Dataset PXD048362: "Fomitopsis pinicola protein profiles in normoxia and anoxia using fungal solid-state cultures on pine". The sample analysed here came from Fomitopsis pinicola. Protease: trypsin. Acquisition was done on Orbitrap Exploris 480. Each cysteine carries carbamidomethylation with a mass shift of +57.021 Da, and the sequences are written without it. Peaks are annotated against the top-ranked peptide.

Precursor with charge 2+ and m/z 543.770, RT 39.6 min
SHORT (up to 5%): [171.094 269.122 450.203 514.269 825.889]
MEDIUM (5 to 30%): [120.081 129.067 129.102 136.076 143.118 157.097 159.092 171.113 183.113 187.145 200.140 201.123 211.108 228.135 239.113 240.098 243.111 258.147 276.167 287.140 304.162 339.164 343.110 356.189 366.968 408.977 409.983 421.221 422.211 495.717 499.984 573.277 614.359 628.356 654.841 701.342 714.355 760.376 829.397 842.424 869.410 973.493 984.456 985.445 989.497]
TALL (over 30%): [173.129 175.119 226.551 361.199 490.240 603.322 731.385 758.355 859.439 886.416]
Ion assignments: a2 173.129 | y9 886.416 | y2 361.199 | y7 758.355 | y1 175.119 | b2 201.123 | b3 258.147 | b2-H2O 183.113 | y4 573.277 | y6 701.342 | internal GAGG 243.111 | y8 829.397 | internal LG 171.113 | internal GA 129.067 | imm. W 159.092 | internal LG-CO 143.118 | b7 514.269
Best candidate: SLGAGGAPDWR, secure, 99%
Modified residues: none
Explained intensity: 44%
Backbone bonds with an ion: 7 of 10
Source protein: Eukaryotic translation initiation factor 3 subunit D (FOMPIDRAFT_97722, S8E0R4)
Protein positions: 441-451
Residues whose order the peaks leave open: S1-L2, G6-A7, P8-D9
Probable second peptide in the scan: LNQQLWER/2 at m/z 543.79, with b2 228.135 | y2 304.162 | y3 490.240 | y4 603.322 | y5 731.385 | y6 859.439 | y7 973.493